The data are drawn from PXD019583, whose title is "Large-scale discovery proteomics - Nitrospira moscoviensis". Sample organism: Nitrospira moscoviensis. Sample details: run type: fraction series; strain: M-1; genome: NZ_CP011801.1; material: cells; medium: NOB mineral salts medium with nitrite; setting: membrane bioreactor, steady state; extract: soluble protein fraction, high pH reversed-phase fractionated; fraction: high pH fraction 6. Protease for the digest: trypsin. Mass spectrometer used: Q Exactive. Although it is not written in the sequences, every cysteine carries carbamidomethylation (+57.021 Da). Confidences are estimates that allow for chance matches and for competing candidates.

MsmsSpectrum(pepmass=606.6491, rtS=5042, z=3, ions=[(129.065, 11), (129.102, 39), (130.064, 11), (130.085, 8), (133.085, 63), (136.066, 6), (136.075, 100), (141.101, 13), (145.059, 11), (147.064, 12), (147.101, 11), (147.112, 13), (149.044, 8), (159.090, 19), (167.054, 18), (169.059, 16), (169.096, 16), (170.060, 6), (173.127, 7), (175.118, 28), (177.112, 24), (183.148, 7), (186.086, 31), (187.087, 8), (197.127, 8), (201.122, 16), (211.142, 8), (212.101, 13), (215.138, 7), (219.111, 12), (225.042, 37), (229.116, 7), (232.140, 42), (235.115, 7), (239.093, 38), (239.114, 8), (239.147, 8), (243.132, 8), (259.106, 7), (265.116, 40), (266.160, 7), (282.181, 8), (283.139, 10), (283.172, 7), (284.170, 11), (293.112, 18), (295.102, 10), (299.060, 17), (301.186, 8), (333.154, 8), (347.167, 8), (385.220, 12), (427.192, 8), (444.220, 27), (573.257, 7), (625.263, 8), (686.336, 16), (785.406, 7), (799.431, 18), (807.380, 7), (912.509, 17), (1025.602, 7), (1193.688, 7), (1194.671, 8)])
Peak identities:
129.102	y1-H2O
130.085	y1-NH3
136.075	imm. Y
147.112	y1
265.116	a2
266.160	y2-H2O
282.181	internal-PAL
283.139	internal-ANP
284.170	y2
293.112	b2
333.154	internal-FAN
385.220	y3
625.263	b5
799.431	y7
912.509	y8
1025.602	y9
1193.688	y11
Possible sequences:
1. YEFANPALLTEALTHK, 0.99
Formula: C84H128N20O25; Cleavages seen: 8 of 15; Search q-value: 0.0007; Protein's organism: Nitrospira moscoviensis; Measured neutral mass: 1816.925 Da; Order not shown by the fragments: Y1-E2, F3-N5, P6-A7, T10-L13